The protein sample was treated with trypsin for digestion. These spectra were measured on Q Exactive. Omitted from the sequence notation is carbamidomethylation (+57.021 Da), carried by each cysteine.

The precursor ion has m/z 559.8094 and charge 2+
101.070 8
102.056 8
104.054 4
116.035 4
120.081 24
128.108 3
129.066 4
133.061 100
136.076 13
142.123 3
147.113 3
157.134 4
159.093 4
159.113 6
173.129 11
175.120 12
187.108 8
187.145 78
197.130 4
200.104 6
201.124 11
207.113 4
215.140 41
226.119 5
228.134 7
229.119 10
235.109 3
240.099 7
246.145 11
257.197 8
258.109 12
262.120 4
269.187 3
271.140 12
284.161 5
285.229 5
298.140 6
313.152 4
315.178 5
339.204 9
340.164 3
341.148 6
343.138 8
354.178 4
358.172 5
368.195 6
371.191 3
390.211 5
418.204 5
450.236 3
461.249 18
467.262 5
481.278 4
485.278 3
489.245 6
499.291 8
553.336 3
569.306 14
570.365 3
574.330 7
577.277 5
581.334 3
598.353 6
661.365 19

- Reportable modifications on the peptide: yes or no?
  No, none.

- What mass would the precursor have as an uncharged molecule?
  The expression (m/z − 1.00728) × 2 evaluates to 1117.604 Da.

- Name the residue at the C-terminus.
  Asparagine (N)

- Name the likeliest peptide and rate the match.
  TLINGVSSTLN
Confidence: 98%
Other candidates: none in contention

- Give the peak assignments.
    133.061 y1
  187.145 a2
  215.140 b2
  271.140 int(NGV)
  246.145 y2
  229.119 y2-NH3
  499.291 b5
  187.108 int(VS)
  228.134 y2-H2O
  598.353 b6
  159.113 int(VS-CO)
  358.172 int(NGVS)
  116.035 y1-NH3
  197.130 b2-H2O
  481.278 b5-H2O
  581.334 b6-NH3
  570.365 a6
Another precursor seems to contribute: VESVNFEDVSIAQSR (3+), giving y1 175.120, y3 390.211, y4 461.249, y5 574.330, y6 661.365